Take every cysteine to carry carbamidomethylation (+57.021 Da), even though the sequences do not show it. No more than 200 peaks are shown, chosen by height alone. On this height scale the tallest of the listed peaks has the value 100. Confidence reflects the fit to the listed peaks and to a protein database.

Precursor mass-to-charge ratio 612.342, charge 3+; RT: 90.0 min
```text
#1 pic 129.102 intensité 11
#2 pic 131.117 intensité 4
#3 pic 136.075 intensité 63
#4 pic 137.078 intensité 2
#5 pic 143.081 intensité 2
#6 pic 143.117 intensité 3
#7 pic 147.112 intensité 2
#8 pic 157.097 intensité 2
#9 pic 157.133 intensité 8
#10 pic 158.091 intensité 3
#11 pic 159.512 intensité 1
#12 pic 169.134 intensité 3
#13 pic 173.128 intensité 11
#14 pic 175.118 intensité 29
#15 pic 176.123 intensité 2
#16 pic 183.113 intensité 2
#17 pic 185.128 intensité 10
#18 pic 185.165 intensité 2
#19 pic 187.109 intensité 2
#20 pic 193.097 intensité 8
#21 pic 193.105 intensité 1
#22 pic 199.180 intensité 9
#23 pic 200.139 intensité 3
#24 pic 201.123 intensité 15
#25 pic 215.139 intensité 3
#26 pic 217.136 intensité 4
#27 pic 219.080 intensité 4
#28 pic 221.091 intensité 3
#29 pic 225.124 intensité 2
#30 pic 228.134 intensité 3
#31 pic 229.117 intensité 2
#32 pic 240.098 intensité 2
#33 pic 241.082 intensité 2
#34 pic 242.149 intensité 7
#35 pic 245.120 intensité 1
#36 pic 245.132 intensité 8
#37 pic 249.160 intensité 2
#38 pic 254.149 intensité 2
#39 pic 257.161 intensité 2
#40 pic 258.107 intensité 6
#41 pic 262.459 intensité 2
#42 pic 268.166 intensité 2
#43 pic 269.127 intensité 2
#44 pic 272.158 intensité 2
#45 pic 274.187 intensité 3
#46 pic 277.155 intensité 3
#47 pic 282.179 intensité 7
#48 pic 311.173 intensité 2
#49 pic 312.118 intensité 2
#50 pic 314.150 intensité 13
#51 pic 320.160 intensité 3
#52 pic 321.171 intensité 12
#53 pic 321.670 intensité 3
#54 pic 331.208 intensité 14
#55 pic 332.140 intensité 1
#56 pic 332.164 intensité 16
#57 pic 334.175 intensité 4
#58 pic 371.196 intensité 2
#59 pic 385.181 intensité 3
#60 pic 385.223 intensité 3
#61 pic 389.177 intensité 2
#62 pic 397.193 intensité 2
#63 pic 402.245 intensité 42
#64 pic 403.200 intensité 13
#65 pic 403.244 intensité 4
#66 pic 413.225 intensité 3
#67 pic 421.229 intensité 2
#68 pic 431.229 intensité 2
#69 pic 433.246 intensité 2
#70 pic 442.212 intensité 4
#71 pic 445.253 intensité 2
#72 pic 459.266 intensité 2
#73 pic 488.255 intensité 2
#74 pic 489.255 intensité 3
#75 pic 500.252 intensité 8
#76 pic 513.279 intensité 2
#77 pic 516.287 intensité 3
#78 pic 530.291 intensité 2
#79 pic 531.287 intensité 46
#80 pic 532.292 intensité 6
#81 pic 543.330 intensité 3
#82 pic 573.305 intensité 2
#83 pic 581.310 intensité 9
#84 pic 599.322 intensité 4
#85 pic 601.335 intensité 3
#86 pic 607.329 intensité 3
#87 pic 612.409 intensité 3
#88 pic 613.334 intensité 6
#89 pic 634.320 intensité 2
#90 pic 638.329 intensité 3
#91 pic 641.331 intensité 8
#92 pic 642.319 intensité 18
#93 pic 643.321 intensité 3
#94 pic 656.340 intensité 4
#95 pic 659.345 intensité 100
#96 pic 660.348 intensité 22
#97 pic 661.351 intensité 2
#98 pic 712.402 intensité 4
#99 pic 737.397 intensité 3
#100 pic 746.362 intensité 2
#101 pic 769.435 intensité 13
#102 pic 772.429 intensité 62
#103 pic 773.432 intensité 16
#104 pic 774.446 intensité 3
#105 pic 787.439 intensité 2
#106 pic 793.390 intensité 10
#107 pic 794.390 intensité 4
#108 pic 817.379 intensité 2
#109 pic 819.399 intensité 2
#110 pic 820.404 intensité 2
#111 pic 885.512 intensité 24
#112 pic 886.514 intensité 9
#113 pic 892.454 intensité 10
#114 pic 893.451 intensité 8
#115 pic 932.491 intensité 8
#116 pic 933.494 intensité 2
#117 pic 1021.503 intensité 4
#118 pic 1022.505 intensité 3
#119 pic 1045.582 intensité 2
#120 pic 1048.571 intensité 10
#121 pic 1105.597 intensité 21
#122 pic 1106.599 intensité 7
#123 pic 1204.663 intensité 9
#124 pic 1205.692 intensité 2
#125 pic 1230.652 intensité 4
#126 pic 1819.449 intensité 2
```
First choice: ISM[Oxidation]LAVVGYLIQEAGVR
Chance of being right: 99%
Other contenders: -
Chemical formula: C82H139N21O24S
Theoretical neutral mass: 1834.0023 Da
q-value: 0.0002
Protein match: Uncharacterized protein (PTTT1_LOCUS19954, A0A8J9SUV6)
Species: Phaeodactylum tricornutum
Precursor neutral mass: 1834.004 Da
Explained peaks:
129.102 VG-CO internal
136.075 imm(Y)
137.078 imm(Y) 13C
157.097 VG internal
157.133 LA-CO internal
158.091 y1-NH3
173.128 a2
175.118 y1
176.123 y1 13C
183.113 b2-H2O
185.128 LA internal
193.097 GY-CO internal
201.123 b2
221.091 GY internal
228.134 AGV internal
240.098 QE-H2O internal
242.149 IQ internal
249.160 YL-CO internal
257.161 y2-NH3
258.107 QE internal
274.187 y2
277.155 YL internal
320.160 a3
321.171 y6-H2O^2+
321.670 y6-H2O^2+ 13C
331.208 y3
332.164 M[Oxidation]LA internal
334.175 GYL internal
402.245 y4
403.244 y4 13C
431.229 M[Oxidation]LAV internal
433.246 VGYL internal
513.279 y5-H2O
531.287 y5
532.292 y5 13C
641.331 y6-H2O
642.319 y6-NH3
643.321 y6-NH3 13C
659.345 y6
660.348 y6 13C
661.351 y6 13C2
712.402 b7-H2O
772.429 y7
773.432 y7 13C
787.439 b8
885.512 y8
886.514 y8 13C
932.491 b9-H2O
933.494 b9-H2O 13C
1045.582 b10-H2O
1048.571 y9
1105.597 y10
1106.599 y10 13C
1204.663 y11

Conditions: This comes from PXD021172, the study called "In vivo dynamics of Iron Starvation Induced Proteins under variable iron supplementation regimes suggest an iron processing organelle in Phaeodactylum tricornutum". The sample originates from Phaeodactylum tricornutum. Sample details: material: cells. Digest: trypsin. MS used: Q Exactive Plus.